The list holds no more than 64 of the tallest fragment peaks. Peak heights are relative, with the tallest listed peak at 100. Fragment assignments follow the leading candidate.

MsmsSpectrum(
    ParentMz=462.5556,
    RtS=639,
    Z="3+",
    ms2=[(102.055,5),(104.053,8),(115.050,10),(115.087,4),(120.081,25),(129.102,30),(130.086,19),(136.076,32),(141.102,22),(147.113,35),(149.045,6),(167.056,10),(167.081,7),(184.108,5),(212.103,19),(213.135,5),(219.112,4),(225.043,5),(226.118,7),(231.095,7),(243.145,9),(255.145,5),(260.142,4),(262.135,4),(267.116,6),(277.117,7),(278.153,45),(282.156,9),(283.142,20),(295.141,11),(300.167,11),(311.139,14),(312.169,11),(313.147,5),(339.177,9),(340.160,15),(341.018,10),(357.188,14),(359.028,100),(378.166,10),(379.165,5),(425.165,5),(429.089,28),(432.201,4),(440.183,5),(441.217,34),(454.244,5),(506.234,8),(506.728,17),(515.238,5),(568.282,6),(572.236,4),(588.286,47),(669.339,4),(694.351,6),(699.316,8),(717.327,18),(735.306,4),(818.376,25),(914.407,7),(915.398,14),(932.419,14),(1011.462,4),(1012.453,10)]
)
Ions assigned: y1 +K (147.113), y2 +M (278.153), y3 +Y (441.217), y4 +F (588.286), y5 +E (717.327), y6 +T (818.376), y7 +N (932.419), y8++ +P (515.238), b2 +K[+114.0429]N (357.188), b3 +P (454.244), b4 +N (568.282), y1-H2O (129.102), y1-NH3 (130.086), y2-H2O (260.142), y5-H2O (699.316), y7-H2O (914.407), y7-NH3 (915.398), y8-H2O (1011.462), y8-NH3 (1012.453), y8-H2O++ (506.234), y8-NH3++ (506.728), b2-H2O (339.177), b2-NH3 (340.160), b3-NH3++ (219.112), int NP-CO (184.108), int NP (212.103), int TE (231.095), int EF (277.117), int FY-CO (283.142), int FY (311.139), int TEF (378.166), int EFY (440.183), imm(E) (102.055), imm(M) (104.053), imm(F) (120.081), imm(Y) (136.076)
Interpretation: K[+114.0429]NPNTEFYMK
Estimated probability: 99%
Modifications: a diglycine remnant of ubiquitin on K1 | Molecular formula: C61H92N16O19S | Theoretical neutral mass: 1384.6445 Da | Mass error: +0.3 ppm | Bonds covered: 8 of 9 | Precursor neutral mass: 1384.645 Da | Residues the ladder does not order: K1-N2

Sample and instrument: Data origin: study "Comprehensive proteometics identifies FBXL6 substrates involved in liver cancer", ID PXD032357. The sample originates from Mus musculus. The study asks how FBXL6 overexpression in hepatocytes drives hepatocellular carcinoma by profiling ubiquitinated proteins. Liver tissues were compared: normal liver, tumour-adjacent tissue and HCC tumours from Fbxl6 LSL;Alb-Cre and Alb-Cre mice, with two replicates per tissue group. Experimental condition: material: liver tissue; health: normal tissue. Digestion was done with trypsin. Mass spectrometer Orbitrap Fusion, fragmentation HCD.